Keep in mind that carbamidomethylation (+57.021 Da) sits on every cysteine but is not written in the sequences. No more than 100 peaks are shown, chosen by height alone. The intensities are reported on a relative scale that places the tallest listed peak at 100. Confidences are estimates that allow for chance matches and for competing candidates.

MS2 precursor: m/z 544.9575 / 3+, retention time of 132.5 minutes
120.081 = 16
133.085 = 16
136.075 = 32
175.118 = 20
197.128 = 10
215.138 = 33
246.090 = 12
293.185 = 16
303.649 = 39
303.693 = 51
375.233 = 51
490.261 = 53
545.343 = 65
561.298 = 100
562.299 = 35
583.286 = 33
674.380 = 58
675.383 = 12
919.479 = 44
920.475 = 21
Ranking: {"ELMNLISSAIADSLR": 0.90}
Molecular formula: C69H121N19O24S; Theoretical neutral mass: 1631.8553 Da; Precursor error: -2.8 ppm; Intensity explained: 66%; Bonds covered: 6 of 14; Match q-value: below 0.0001; Source protein: DNA mismatch repair protein MutL (mutL, A0AAX1K1X2); Location: 313-327; Taxon: Streptococcus mutans
Assignments: 561.298 y5+; 674.380 y6+; 490.261 y4+; 375.233 y3+; 919.479 y9+; 562.299 y5+ isotope; 215.138 a2+; 583.286 b5-H2O+; 920.475 y9+ isotope; 175.118 y1+; 246.090 int MN; 675.383 y6+ isotope

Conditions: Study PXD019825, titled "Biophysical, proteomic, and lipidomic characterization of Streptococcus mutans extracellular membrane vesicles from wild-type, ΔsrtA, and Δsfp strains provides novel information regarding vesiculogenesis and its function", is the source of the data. Source organism: Streptococcus mutans serotype C. Recorded for this sample: material: cytoplasmic membrane; medium: Terleckyj defined medium; genotype: wild type. The protease here was trypsin. Instrument = Q Exactive HF.